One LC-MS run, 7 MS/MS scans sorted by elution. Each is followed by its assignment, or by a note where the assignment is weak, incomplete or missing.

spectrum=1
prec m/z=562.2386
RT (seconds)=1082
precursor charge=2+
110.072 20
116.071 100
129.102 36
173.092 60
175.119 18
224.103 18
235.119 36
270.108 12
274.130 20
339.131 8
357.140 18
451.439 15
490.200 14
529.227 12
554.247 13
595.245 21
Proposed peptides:
- HPGSSEPGSDGP [70%]
Measured neutral mass: 1122.463 Da
Annotated peaks:
116.071,y1
173.092,y2
235.119,b2
595.245,b6
110.072,imm(H)
274.130,b3-H2O
357.140,y4-H2O
270.108,y3-H2O
529.227,y6

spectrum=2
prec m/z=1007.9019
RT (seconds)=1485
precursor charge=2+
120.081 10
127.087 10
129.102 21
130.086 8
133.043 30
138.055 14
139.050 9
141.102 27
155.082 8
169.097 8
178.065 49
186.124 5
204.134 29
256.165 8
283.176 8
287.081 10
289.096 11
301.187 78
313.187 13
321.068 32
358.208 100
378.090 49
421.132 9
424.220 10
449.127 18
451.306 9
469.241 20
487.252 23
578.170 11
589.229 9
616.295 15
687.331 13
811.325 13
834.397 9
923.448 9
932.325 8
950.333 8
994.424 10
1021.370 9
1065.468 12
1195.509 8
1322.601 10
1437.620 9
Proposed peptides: unassigned
Measured neutral mass: 2013.789 Da

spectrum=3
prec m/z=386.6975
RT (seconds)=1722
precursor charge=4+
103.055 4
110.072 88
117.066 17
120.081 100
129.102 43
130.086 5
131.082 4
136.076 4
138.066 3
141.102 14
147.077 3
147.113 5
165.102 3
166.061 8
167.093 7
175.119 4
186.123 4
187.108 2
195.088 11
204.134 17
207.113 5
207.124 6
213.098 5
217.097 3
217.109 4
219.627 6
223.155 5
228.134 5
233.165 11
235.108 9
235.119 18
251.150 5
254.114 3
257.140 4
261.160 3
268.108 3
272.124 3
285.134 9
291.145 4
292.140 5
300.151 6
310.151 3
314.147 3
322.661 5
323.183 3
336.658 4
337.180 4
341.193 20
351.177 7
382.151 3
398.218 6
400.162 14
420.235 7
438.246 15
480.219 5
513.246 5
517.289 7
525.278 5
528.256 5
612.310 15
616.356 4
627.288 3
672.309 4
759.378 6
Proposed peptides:
- (+57.02)-SKDFHLFSSPHGK [45%]
- SKDFH(+57.02)LFSSPHGK [20%]
- SK(+57.02)DFHLFSSPHGK [10%]
Too few site-determining ions to place the modification firmly.
Measured neutral mass: 1542.761 Da
Annotated peaks, assuming the first:
120.081,imm(F)
110.072,imm(H)
129.102,y1-H2O
341.193,y3
235.119,int PH
204.134,y2
117.066,a1
612.310,y6
438.246,y4
400.162,int DFH
195.088,int HG
233.165,int LF-CO
285.134,int FH
235.108,int FS
167.093,int HG-CO
420.235,y4-H2O
759.378,y7
207.124,int PH-CO
398.218,int FHL
219.627,y4++
528.256,int KDFH
525.278,y5
130.086,y1-NH3
513.246,int DFHL
207.113,int FS-CO
223.155,int HL-CO
147.113,y1
251.150,int HL
292.140,int PHG
672.309,b5
186.123,y2-H2O
337.180,y9+++
257.140,int FH-CO
336.658,b5++
323.183,y3-H2O
254.114,int SSP-H2O
272.124,int SSP
217.097,int FS-H2O
261.160,int LF
187.108,y2-NH3

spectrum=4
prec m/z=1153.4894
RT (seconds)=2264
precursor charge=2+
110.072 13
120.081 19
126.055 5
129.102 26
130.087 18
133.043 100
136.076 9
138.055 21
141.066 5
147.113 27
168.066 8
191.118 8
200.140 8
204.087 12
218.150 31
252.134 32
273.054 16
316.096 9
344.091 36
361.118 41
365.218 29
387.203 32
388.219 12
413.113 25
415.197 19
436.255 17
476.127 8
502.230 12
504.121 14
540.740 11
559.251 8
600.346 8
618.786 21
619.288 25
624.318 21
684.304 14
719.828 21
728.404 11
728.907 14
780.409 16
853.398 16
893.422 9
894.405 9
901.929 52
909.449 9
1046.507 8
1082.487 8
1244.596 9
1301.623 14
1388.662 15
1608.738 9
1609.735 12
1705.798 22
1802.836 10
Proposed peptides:
- C(+39.99)EAC(+57.02)PPGYSGPTHEGVGMAFAK [75%]
Measured neutral mass: 2304.964 Da
Annotated peaks:
133.043,imm(C(cam))
901.929,y18++
361.118,int EAC(+57.02)
344.091,b3
252.134,int PPG
218.150,y2
365.218,y3
147.113,y1
129.102,y1-H2O
1705.798,y17
624.318,y6
120.081,imm(F)
415.197,int PPGY
130.087,y1-NH3
436.255,y4
273.054,b2
853.398,y17++
780.409,y8
1388.662,y14
504.121,b4
1301.623,y13
110.072,imm(H)
502.230,int PPGYS
1609.735,y16 13C
1802.836,y18
1244.596,y12
893.422,y18-NH3++
316.096,a3
909.449,y9
136.076,imm(Y)
1608.738,y16
200.140,y2-H2O
476.127,a4
1046.507,y10
559.251,int PPGYSG

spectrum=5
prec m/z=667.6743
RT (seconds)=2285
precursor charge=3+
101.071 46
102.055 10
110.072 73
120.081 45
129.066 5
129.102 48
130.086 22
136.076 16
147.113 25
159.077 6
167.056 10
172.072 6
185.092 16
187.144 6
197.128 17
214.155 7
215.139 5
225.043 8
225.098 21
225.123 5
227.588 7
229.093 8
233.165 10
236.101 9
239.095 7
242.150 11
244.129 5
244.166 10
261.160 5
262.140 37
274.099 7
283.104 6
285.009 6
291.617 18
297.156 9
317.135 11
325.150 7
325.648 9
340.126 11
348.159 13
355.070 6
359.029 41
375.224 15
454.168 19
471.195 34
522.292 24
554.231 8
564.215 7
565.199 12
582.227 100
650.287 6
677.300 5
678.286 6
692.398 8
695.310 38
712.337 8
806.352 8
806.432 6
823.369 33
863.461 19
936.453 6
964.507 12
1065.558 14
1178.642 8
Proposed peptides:
- HSDNQLQLTTGNGLFIDK [99%]
Modified residues: none
Calculated mass: 1999.9963 Da
Intensity explained: 76%
Measured neutral mass: 2000.001 Da
Stretches of unproven order: H1-S2, G11-N12, G13-L14
Annotated peaks:
582.227,b5
110.072,imm(H)
129.102,y1-H2O
101.071,imm(Q)
120.081,imm(F)
695.310,b6
262.140,y2
823.369,b7
147.113,y1
522.292,y4
130.086,y1-NH3
225.098,b2
454.168,b4
863.461,y8
291.617,b5++
197.128,int LT-H2O
375.224,y3
1065.558,y10
348.159,b6++
964.507,y9
565.199,b5-NH3
242.150,int QL
340.126,b3
233.165,int LF-CO
692.398,y6
554.231,a5
229.093,int GNG
1178.642,y11
227.588,b4++
214.155,int QL-CO
564.215,b5-H2O
283.104,b5-NH3++
678.286,b6-NH3
159.077,int TG
172.072,int GN
936.453,b8
187.144,int LT-CO
215.139,int LT
677.300,b6-H2O
244.129,y2-H2O
261.160,int LF

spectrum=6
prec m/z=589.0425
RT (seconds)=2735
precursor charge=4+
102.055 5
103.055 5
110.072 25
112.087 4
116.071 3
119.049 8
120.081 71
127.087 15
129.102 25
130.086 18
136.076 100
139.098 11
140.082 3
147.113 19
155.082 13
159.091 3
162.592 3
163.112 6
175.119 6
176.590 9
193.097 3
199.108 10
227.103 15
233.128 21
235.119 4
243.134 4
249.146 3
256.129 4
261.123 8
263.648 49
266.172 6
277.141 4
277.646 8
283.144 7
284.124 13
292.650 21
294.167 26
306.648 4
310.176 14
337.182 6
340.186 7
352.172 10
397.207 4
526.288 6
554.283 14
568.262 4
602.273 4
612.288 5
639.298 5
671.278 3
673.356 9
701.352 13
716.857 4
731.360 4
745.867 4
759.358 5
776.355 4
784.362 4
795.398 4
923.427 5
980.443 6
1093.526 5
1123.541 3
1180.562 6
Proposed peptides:
- RHPYFYGPE(+57.02)LLFHAEEYK [30%]
- RHPYFYGPELLFH(+57.02)AEEYK [30%]
Too few site-determining ions to place the modification firmly.
Measured neutral mass: 2352.141 Da
Annotated peaks, assuming the first:
136.076,imm(Y)
120.081,imm(F)
294.167,b2
129.102,y1-H2O
110.072,imm(H)
233.128,int PY-CO
147.113,y1
130.086,y1-NH3
127.087,int GP-CO
554.283,b4
310.176,y2
701.352,b5
284.124,int PE(+57.02)
155.082,int GP
673.356,a5
261.123,int PY
277.646,b4++
526.288,a4
266.172,a2
923.427,y7
639.298,y5
102.055,imm(E)
277.141,b2-NH3
112.087,imm(R-NH3)
256.129,int PE(+57.02)-CO
776.355,y6
235.119,int HP
716.857,y11++
397.207,int PE(+57.02)L
568.262,y4

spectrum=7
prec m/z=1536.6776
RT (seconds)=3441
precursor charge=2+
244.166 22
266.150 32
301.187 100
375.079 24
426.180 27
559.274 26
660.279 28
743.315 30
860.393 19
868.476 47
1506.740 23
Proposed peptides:
- C(+57.02)C(+57.02)AEADPPAC(+57.02)YATVFDQFTPLVE(+57.02)EPK [15%]
- C(+57.02)C(+57.02)AEADPPAC(+57.02)YATVFDQFTPLVEE(+57.02)PK [15%]
- C(+57.02)C(+57.02)AEADPPAC(+57.02)YATVFDQFTPLVEEPK(+57.02) [10%]
Too few site-determining ions to place the modification firmly.
Measured neutral mass: 3071.341 Da
Annotated peaks, assuming the first:
868.476,y7
266.150,int PPA
660.279,int PPAC(+57.02)YA
426.180,int PPAC(+57.02)
559.274,y4
1506.740,y12
244.166,y2

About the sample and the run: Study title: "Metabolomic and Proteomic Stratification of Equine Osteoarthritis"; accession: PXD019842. Origin (species): Equus caballus. Protease: trypsin. MS/MS acquired on Q Exactive.